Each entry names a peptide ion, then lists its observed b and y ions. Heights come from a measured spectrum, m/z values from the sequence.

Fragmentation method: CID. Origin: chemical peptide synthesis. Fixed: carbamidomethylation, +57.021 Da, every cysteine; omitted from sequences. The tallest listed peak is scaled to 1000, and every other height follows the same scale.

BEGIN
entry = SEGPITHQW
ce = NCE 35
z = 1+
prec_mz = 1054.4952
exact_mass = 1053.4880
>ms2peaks
productMz: 333.16 | y: 40 | ann: y2
productMz: 470.21 | y: 230 | ann: y3
productMz: 571.26 | y: 260 | ann: y4
productMz: 585.29 | y: 20 | ann: b6
productMz: 684.35 | y: 10 | ann: y5
productMz: 722.35 | y: 450 | ann: b7
productMz: 781.40 | y: 160 | ann: y6
productMz: 838.42 | y: 860 | ann: y7
productMz: 850.41 | y: 1000 | ann: b8
productMz: 967.46 | y: 10 | ann: y8
END

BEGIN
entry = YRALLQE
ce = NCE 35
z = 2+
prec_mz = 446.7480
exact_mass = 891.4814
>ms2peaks
productMz: 148.06 | y: 310 | ann: y1
productMz: 276.12 | y: 240 | ann: y2
productMz: 309.19 | y: 30 | ann: b5^2
productMz: 320.17 | y: 130 | ann: b2
productMz: 365.22 | y: 140 | ann: y6^2
productMz: 373.22 | y: 750 | ann: b6^2
productMz: 389.20 | y: 180 | ann: y3
productMz: 391.21 | y: 30 | ann: b3
productMz: 504.29 | y: 270 | ann: b4
productMz: 573.32 | y: 110 | ann: y5
productMz: 617.38 | y: 650 | ann: b5
productMz: 745.44 | y: 1000 | ann: b6
END

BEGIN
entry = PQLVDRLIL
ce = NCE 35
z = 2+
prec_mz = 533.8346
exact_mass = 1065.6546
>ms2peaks
productMz: 226.12 | y: 300 | ann: b2
productMz: 245.19 | y: 40 | ann: y2
productMz: 339.20 | y: 180 | ann: b3
productMz: 355.20 | y: 110 | ann: b6^2
productMz: 411.75 | y: 710 | ann: b7^2
productMz: 421.28 | y: 20 | ann: y7^2
productMz: 438.27 | y: 80 | ann: b4
productMz: 468.29 | y: 1000 | ann: b8^2
productMz: 485.31 | y: 40 | ann: y8^2
productMz: 514.37 | y: 90 | ann: y4
productMz: 553.30 | y: 60 | ann: b5
productMz: 629.40 | y: 190 | ann: y5
productMz: 709.40 | y: 60 | ann: b6
productMz: 728.47 | y: 390 | ann: y6
productMz: 822.48 | y: 320 | ann: b7
productMz: 841.55 | y: 790 | ann: y7
productMz: 935.57 | y: 80 | ann: b8
productMz: 969.61 | y: 50 | ann: y8
END

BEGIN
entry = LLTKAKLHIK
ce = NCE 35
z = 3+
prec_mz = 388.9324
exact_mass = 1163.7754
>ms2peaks
productMz: 147.11 | y: 10 | ann: y1
productMz: 199.13 | y: 170 | ann: y3^2
productMz: 227.18 | y: 80 | ann: b2
productMz: 255.67 | y: 20 | ann: y4^2
productMz: 260.20 | y: 10 | ann: y2
productMz: 397.26 | y: 10 | ann: y3
productMz: 419.29 | y: 10 | ann: y7^2
productMz: 453.30 | y: 20 | ann: b8^2
productMz: 469.81 | y: 1000 | ann: y8^2
productMz: 509.84 | y: 40 | ann: b9^2
productMz: 510.34 | y: 30 | ann: y4
productMz: 526.35 | y: 250 | ann: y9^2
productMz: 527.36 | y: 100 | ann: b5
productMz: 709.47 | y: 20 | ann: y6
END

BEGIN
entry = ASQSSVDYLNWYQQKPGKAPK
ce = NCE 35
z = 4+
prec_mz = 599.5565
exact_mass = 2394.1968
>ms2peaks
productMz: 374.17 | y: 20 | ann: b4
productMz: 443.30 | y: 20 | ann: y4
productMz: 444.25 | y: 30 | ann: y11^3
productMz: 461.20 | y: 10 | ann: b5
productMz: 482.26 | y: 90 | ann: y12^3
productMz: 491.30 | y: 20 | ann: y9^2
productMz: 519.96 | y: 40 | ann: y13^3
productMz: 560.27 | y: 450 | ann: b6
productMz: 572.83 | y: 170 | ann: y10^2
productMz: 574.31 | y: 80 | ann: y14^3
productMz: 612.65 | y: 90 | ann: y15^3
productMz: 645.68 | y: 160 | ann: y16^3
productMz: 665.87 | y: 140 | ann: y11^2
productMz: 675.29 | y: 280 | ann: b7
productMz: 703.70 | y: 1000 | ann: y18^3
productMz: 722.89 | y: 410 | ann: y12^2
productMz: 746.38 | y: 860 | ann: y19^3
productMz: 775.39 | y: 130 | ann: y20^3
productMz: 779.43 | y: 100 | ann: y13^2
productMz: 838.36 | y: 40 | ann: b8
productMz: 860.96 | y: 60 | ann: y14^2
productMz: 918.48 | y: 110 | ann: y15^2
productMz: 968.01 | y: 10 | ann: y16^2
productMz: 1011.53 | y: 20 | ann: y17^2
END

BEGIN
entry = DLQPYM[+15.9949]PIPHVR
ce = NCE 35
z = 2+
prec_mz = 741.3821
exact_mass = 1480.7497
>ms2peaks
productMz: 229.12 | y: 30 | ann: b2
productMz: 274.19 | y: 20 | ann: y2
productMz: 357.18 | y: 60 | ann: b3
productMz: 411.25 | y: 20 | ann: y3
productMz: 433.24 | y: 30 | ann: y7^2
productMz: 454.23 | y: 10 | ann: b4
productMz: 508.30 | y: 640 | ann: y4
productMz: 514.77 | y: 20 | ann: y8^2
productMz: 563.30 | y: 1000 | ann: y9^2
productMz: 604.79 | y: 10 | ann: b10^2
productMz: 617.29 | y: 30 | ann: b5
productMz: 621.38 | y: 20 | ann: y5
productMz: 627.33 | y: 190 | ann: y10^2
productMz: 654.33 | y: 20 | ann: b11^2
productMz: 683.87 | y: 460 | ann: y11^2
productMz: 718.44 | y: 490 | ann: y6
productMz: 764.33 | y: 100 | ann: b6
productMz: 865.47 | y: 100 | ann: y7
productMz: 974.47 | y: 240 | ann: b8
productMz: 1028.53 | y: 30 | ann: y8
productMz: 1125.59 | y: 780 | ann: y9
productMz: 1208.58 | y: 20 | ann: b10
productMz: 1253.65 | y: 10 | ann: y10
productMz: 1307.65 | y: 60 | ann: b11
END

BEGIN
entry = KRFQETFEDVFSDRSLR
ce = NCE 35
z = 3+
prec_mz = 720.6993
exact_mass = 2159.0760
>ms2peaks
productMz: 266.17 | y: 360 | ann: y4^2
productMz: 285.20 | y: 40 | ann: b2
productMz: 288.20 | y: 50 | ann: y2
productMz: 323.69 | y: 30 | ann: y5^2
productMz: 345.19 | y: 10 | ann: b5^2
productMz: 367.20 | y: 30 | ann: y6^2
productMz: 375.24 | y: 80 | ann: y3
productMz: 432.27 | y: 40 | ann: b3
productMz: 440.74 | y: 60 | ann: y7^2
productMz: 469.25 | y: 40 | ann: b7^2
productMz: 490.27 | y: 1000 | ann: y8^2
productMz: 531.34 | y: 60 | ann: y4
productMz: 533.77 | y: 30 | ann: b8^2
productMz: 547.78 | y: 250 | ann: y9^2
productMz: 560.33 | y: 60 | ann: b4
productMz: 591.28 | y: 160 | ann: b9^2
productMz: 612.30 | y: 60 | ann: y10^2
productMz: 640.82 | y: 60 | ann: b10^2
productMz: 646.36 | y: 80 | ann: y5
productMz: 685.84 | y: 180 | ann: y11^2
productMz: 689.37 | y: 250 | ann: b5
productMz: 714.35 | y: 140 | ann: b11^2
productMz: 733.40 | y: 40 | ann: y6
productMz: 736.36 | y: 150 | ann: y12^2
productMz: 757.87 | y: 30 | ann: b12^2
productMz: 790.42 | y: 80 | ann: b6
productMz: 800.88 | y: 70 | ann: y13^2
productMz: 815.38 | y: 40 | ann: b13^2
productMz: 864.91 | y: 150 | ann: y14^2
productMz: 880.46 | y: 50 | ann: y7
productMz: 893.43 | y: 80 | ann: b14^2
productMz: 937.49 | y: 80 | ann: b7
productMz: 938.45 | y: 600 | ann: y15^2
productMz: 979.53 | y: 220 | ann: y8
productMz: 993.49 | y: 240 | ann: b16^2
productMz: 1016.50 | y: 180 | ann: y16^2
productMz: 1066.53 | y: 110 | ann: b8
productMz: 1094.56 | y: 20 | ann: y9
productMz: 1181.56 | y: 440 | ann: b9
productMz: 1280.63 | y: 20 | ann: b10
productMz: 1629.75 | y: 110 | ann: b13
END

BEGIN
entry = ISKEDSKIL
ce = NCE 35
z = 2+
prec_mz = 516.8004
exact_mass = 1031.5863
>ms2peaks
productMz: 201.12 | y: 80 | ann: b2
productMz: 245.19 | y: 180 | ann: y2
productMz: 329.22 | y: 60 | ann: b3
productMz: 330.66 | y: 10 | ann: b6^2
productMz: 373.28 | y: 40 | ann: y3
productMz: 394.71 | y: 140 | ann: b7^2
productMz: 416.74 | y: 420 | ann: y7^2
productMz: 451.25 | y: 1000 | ann: b8^2
productMz: 458.26 | y: 90 | ann: b4
productMz: 460.31 | y: 850 | ann: y4
productMz: 573.29 | y: 290 | ann: b5
productMz: 575.34 | y: 70 | ann: y5
productMz: 660.32 | y: 50 | ann: b6
productMz: 704.38 | y: 170 | ann: y6
productMz: 788.41 | y: 550 | ann: b7
productMz: 832.48 | y: 100 | ann: y7
productMz: 901.50 | y: 80 | ann: b8
productMz: 919.51 | y: 70 | ann: y8
END

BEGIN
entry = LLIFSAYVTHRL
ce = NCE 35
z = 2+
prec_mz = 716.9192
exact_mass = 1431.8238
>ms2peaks
productMz: 227.18 | y: 130 | ann: b2
productMz: 288.20 | y: 90 | ann: y2
productMz: 340.26 | y: 110 | ann: b3
productMz: 394.72 | y: 50 | ann: y6^2
productMz: 425.26 | y: 160 | ann: y3
productMz: 430.24 | y: 20 | ann: y7^2
productMz: 473.76 | y: 70 | ann: y8^2
productMz: 487.33 | y: 70 | ann: b4
productMz: 526.31 | y: 600 | ann: y4
productMz: 547.29 | y: 510 | ann: y9^2
productMz: 573.32 | y: 10 | ann: b10^2
productMz: 574.36 | y: 40 | ann: b5
productMz: 603.84 | y: 670 | ann: y10^2
productMz: 625.38 | y: 440 | ann: y5
productMz: 645.40 | y: 90 | ann: b6
productMz: 651.37 | y: 1000 | ann: b11^2
productMz: 660.38 | y: 480 | ann: y11^2
productMz: 788.44 | y: 630 | ann: y6
productMz: 808.46 | y: 80 | ann: b7
productMz: 859.48 | y: 440 | ann: y7
productMz: 907.53 | y: 100 | ann: b8
productMz: 946.51 | y: 770 | ann: y8
productMz: 1008.58 | y: 40 | ann: b9
productMz: 1093.58 | y: 630 | ann: y9
productMz: 1145.64 | y: 80 | ann: b10
productMz: 1206.66 | y: 190 | ann: y10
END

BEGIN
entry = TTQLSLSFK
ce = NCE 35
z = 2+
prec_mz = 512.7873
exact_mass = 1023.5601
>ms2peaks
productMz: 203.10 | y: 286 | ann: b2
productMz: 294.18 | y: 71 | ann: y2
productMz: 331.16 | y: 95 | ann: b3
productMz: 381.21 | y: 238 | ann: y3
productMz: 411.74 | y: 571 | ann: y7^2
productMz: 444.25 | y: 190 | ann: b4
productMz: 462.26 | y: 143 | ann: y8^2
productMz: 494.30 | y: 190 | ann: y4
productMz: 531.28 | y: 24 | ann: b5
productMz: 581.33 | y: 524 | ann: y5
productMz: 644.36 | y: 48 | ann: b6
productMz: 694.41 | y: 571 | ann: y6
productMz: 731.39 | y: 24 | ann: b7
productMz: 822.47 | y: 1000 | ann: y7
END

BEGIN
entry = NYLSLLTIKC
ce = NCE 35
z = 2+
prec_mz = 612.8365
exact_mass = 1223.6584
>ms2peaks
productMz: 179.05 | y: 500 | ann: y1
productMz: 278.11 | y: 400 | ann: b2
productMz: 307.14 | y: 350 | ann: y2
productMz: 317.68 | y: 75 | ann: y5^2
productMz: 374.23 | y: 75 | ann: y6^2
productMz: 391.20 | y: 250 | ann: b3
productMz: 420.23 | y: 325 | ann: y3
productMz: 478.23 | y: 250 | ann: b4
productMz: 521.28 | y: 950 | ann: y4
productMz: 555.82 | y: 100 | ann: y9^2
productMz: 591.31 | y: 550 | ann: b5
productMz: 634.36 | y: 175 | ann: y5
productMz: 704.40 | y: 225 | ann: b6
productMz: 747.44 | y: 525 | ann: y6
productMz: 805.45 | y: 300 | ann: b7
productMz: 834.48 | y: 1000 | ann: y7
productMz: 918.53 | y: 700 | ann: b8
productMz: 947.56 | y: 450 | ann: y8
productMz: 1046.62 | y: 400 | ann: b9
END

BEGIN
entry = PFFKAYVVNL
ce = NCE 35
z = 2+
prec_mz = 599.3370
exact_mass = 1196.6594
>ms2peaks
productMz: 245.13 | y: 120 | ann: b2
productMz: 246.14 | y: 310 | ann: y2
productMz: 345.21 | y: 120 | ann: y3
productMz: 392.20 | y: 70 | ann: b3
productMz: 427.23 | y: 50 | ann: b7^2
productMz: 444.28 | y: 110 | ann: y4
productMz: 477.28 | y: 170 | ann: y8^2
productMz: 520.29 | y: 170 | ann: b4
productMz: 533.79 | y: 760 | ann: b9^2
productMz: 550.81 | y: 40 | ann: y9^2
productMz: 591.33 | y: 500 | ann: b5
productMz: 607.34 | y: 40 | ann: y5
productMz: 678.38 | y: 50 | ann: y6
productMz: 754.39 | y: 300 | ann: b6
productMz: 806.48 | y: 100 | ann: y7
productMz: 853.46 | y: 410 | ann: b7
productMz: 952.53 | y: 1000 | ann: b8
productMz: 953.55 | y: 790 | ann: y8
productMz: 1066.57 | y: 60 | ann: b9
productMz: 1100.61 | y: 50 | ann: y9
END